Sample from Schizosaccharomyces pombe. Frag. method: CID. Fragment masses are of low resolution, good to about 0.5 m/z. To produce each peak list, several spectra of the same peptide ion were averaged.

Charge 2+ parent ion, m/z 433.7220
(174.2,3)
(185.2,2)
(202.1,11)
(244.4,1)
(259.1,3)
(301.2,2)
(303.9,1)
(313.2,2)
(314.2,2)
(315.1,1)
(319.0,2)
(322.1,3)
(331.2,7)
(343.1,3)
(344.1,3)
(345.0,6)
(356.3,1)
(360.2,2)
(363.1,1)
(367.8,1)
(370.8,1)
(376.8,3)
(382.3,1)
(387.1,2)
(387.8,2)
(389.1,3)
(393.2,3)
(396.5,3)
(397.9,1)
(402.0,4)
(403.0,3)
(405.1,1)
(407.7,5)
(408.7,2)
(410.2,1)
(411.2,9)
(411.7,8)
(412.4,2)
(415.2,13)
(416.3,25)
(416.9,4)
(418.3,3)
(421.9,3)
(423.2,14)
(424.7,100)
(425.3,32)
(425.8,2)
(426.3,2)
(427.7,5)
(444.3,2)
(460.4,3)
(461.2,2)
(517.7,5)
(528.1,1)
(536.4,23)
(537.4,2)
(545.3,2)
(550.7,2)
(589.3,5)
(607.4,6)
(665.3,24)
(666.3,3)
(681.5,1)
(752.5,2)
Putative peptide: NSELTFR
Confidence: 98%
Elemental formula: C37H59N11O13; Theoretical neutral mass: 865.4294 Da; Explained intensity: 55%; Bonds covered: 4 of 6; Source protein: NuA4 acetyltransferase complex subunit Tra2 (tra2, Q10064); Organism: Schizosaccharomyces pombe; Order taken from the database: N1-S2, F6-R7
Fragment ions: a2 = 174.2; b2 = 202.1; y2 = 322.1; b3 = 331.2; a4 = 416.3; y3 = 423.2; p-H2O++ = 424.7; b4 = 444.3; y4 = 536.4; y4 iso1 = 537.4; y5 = 665.3; y5 iso1 = 666.3